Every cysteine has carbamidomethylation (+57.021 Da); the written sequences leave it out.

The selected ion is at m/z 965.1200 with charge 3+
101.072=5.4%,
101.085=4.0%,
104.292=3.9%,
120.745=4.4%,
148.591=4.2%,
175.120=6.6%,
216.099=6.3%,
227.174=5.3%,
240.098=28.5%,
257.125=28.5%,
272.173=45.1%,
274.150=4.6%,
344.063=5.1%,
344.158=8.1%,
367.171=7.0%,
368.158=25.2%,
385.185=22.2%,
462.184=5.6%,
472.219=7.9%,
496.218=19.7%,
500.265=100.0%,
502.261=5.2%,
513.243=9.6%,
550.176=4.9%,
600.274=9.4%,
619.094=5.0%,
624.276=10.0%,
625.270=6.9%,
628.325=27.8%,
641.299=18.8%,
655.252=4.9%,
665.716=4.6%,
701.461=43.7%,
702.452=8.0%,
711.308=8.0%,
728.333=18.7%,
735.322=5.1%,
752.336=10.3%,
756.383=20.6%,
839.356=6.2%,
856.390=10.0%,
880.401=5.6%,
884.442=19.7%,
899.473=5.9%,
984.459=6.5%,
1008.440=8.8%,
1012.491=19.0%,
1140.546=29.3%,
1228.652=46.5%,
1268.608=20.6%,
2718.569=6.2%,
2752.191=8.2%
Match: KSQQQQQQQQQQQQQQQQQPMPR with an M+1 precursor
Confidence: 10%
Alternatives: KSQQQQQQQQQ[+0.9840]QQQQQQQQPMPR, probability 10%; KSQQQQ[+0.9840]QQQQQQQQQQQQQPMPR, probability 5%; KSQQQQQQQ[+0.9840]QQQQQQQQQQPMPR, probability 5%
Precursor neutral mass: 2892.338 Da (M+1 peak)
Fragment matches for the first candidate:
101.072=5.4% [Imm-Q],
101.085=4.0% [unassigned],
104.292=3.9% [unassigned],
120.745=4.4% [unassigned],
148.591=4.2% [unassigned],
175.120=6.6% [y1],
216.099=6.3% [unassigned],
227.174=5.3% [unassigned],
240.098=28.5% [unassigned],
257.125=28.5% [unassigned],
272.173=45.1% [y2],
274.150=4.6% [unassigned],
344.063=5.1% [unassigned],
344.158=8.1% [internal SQQ],
367.171=7.0% [unassigned],
368.158=25.2% [unassigned],
385.185=22.2% [internal QQQ],
462.184=5.6% [unassigned],
472.219=7.9% [internal SQQQ],
496.218=19.7% [unassigned],
500.265=100.0% [y4],
502.261=5.2% [unassigned],
513.243=9.6% [internal QQQQ],
550.176=4.9% [unassigned],
600.274=9.4% [unassigned],
619.094=5.0% [unassigned],
624.276=10.0% [unassigned],
625.270=6.9% [unassigned],
628.325=27.8% [y5],
641.299=18.8% [unassigned],
655.252=4.9% [unassigned],
665.716=4.6% [unassigned],
701.461=43.7% [unassigned],
702.452=8.0% [unassigned],
711.308=8.0% [unassigned],
728.333=18.7% [unassigned],
735.322=5.1% [unassigned],
752.336=10.3% [unassigned],
756.383=20.6% [y6],
839.356=6.2% [unassigned],
856.390=10.0% [unassigned],
880.401=5.6% [unassigned],
884.442=19.7% [y7],
899.473=5.9% [unassigned],
984.459=6.5% [unassigned],
1008.440=8.8% [unassigned],
1012.491=19.0% [y8],
1140.546=29.3% [y9],
1228.652=46.5% [unassigned],
1268.608=20.6% [y10],
2718.569=6.2% [unassigned],
2752.191=8.2% [unassigned]

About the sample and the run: The sample comes from Homo sapiens. The sample: strain: HMEC; material: cell line. How were the ions fragmented? By HCD.